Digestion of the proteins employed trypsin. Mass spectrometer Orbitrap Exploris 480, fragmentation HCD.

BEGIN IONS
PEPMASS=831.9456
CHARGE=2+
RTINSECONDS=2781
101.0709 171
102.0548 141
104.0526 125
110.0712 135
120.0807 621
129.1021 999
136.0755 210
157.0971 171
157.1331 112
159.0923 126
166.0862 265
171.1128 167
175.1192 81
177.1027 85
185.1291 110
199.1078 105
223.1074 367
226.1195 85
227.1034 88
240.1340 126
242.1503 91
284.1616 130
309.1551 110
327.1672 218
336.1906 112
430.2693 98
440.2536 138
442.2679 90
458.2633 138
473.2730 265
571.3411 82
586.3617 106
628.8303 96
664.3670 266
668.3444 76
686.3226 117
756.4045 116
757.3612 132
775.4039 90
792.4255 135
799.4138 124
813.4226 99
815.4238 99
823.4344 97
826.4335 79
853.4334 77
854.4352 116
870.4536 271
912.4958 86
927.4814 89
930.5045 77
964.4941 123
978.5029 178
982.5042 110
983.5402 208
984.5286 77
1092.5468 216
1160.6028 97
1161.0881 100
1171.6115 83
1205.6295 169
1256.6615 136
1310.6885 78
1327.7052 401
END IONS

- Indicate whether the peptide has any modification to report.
  Modifications to report: none.

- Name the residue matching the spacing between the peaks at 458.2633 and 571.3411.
  The separation is 113.0778, consistent with leucine or isoleucine (L/I) at residue mass 113.0841.

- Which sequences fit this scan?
  GVSTLLNWQKEALGF
Confidence: 99%

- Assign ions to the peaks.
  101.0709: immonium Q
102.0548: immonium E
120.0807: immonium F
129.1021: a2
157.0971: b2
157.1331: internal AL-CO
159.0923: immonium W
166.0862: y1
171.1128: internal LG
185.1291: internal AL
223.1074: y2
226.1195: b3-H2O
242.1503: internal ALG
327.1672: b4-H2O
336.1906: y3
440.2536: b5-H2O
442.2679: internal TLLN
458.2633: b5
571.3411: b6
628.8303: b11++
664.3670: y6
775.4039: y7-NH3
792.4255: y7
823.4344: parent-NH3++
854.4352: b8-NH3
978.5029: y8
982.5042: b9-NH3
1092.5468: y9
1205.6295: y10
1256.6615: b11
1327.7052: b12

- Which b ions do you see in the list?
  b2, b5, b6, b11 and b12.